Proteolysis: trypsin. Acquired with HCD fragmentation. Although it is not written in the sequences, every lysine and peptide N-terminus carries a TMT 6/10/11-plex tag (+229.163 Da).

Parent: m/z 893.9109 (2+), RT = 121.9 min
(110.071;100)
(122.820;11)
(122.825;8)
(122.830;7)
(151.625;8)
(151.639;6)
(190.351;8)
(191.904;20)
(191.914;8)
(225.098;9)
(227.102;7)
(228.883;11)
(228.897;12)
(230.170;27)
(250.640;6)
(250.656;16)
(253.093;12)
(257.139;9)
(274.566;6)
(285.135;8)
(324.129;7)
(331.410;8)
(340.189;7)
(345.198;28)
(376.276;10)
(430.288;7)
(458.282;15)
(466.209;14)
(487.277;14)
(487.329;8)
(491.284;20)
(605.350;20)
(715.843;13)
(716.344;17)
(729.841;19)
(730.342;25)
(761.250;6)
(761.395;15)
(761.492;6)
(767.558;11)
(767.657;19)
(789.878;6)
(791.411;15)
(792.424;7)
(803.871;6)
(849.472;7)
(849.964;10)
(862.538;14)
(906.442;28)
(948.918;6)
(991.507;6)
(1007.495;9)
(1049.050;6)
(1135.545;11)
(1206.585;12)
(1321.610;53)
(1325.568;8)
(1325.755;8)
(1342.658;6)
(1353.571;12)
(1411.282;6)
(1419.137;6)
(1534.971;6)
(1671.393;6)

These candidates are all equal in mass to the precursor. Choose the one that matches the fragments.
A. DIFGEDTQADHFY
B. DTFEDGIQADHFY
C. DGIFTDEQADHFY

Option A. Counting the matched b and y ions gives 11 for A, 7 for B and 7 for C.

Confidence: 99%
Peak annotations: 466.21 = y(3); 345.20 = b(1); 458.28 = b(2); 605.35 = b(3); 791.41 = b(5); 906.44 = b(6); 1007.50 = b(7); 1135.55 = b(8); 1206.59 = b(9); 1321.61 = b(10); 729.84 = b(11) 2+; 430.29 = a(2); 324.13 = ADH internal; 110.07 = immonium H; 230.17 = tag ion; 730.34 = b(11) 2+ 13C